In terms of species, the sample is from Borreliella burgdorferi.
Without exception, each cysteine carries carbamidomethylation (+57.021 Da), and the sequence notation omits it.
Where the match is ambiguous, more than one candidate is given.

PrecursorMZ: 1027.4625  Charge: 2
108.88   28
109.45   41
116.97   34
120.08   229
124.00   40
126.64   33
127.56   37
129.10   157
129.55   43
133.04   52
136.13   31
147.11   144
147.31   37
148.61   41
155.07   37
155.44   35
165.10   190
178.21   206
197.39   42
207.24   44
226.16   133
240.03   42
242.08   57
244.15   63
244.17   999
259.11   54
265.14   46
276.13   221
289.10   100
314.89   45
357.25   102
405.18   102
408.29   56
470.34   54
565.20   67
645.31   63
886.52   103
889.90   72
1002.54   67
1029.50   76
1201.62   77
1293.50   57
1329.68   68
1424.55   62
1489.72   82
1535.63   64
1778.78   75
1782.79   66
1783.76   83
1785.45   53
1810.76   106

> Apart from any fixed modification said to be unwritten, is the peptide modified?
No, none.

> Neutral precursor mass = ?
M = (m/z − 1.00728) × 2 = 2052.910 Da.

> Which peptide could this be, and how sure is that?
FQECCQAEDKGACLLPK
Certainty: 99%
Lower-ranked matches: none close

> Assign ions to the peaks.
* 120.08 = immonium F
* 129.10 = y1-H2O
* 133.04 = immonium C(cam)
* 147.11 = y1
* 226.16 = y2-H2O
* 244.17 = y2
* 259.11 = b2-NH3
* 276.13 = b2
* 289.10 = CQ internal
* 357.25 = y3
* 405.18 = b3
* 470.34 = y4
* 565.20 = b4
* 886.52 = y8
* 889.90 = y15++
* 1201.62 = y11
* 1329.68 = y12
* 1424.55 = b12
* 1489.72 = y13
* 1778.78 = y15
* 1810.76 = b15

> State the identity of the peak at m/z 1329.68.
m/z 1329.68 is identified as y12, representing the last 12 residues (QAEDKGACLLPK), charge 1+.

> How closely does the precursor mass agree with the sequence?
The theoretical value, m/z 1027.4606, yields a relative error of +1.8 ppm.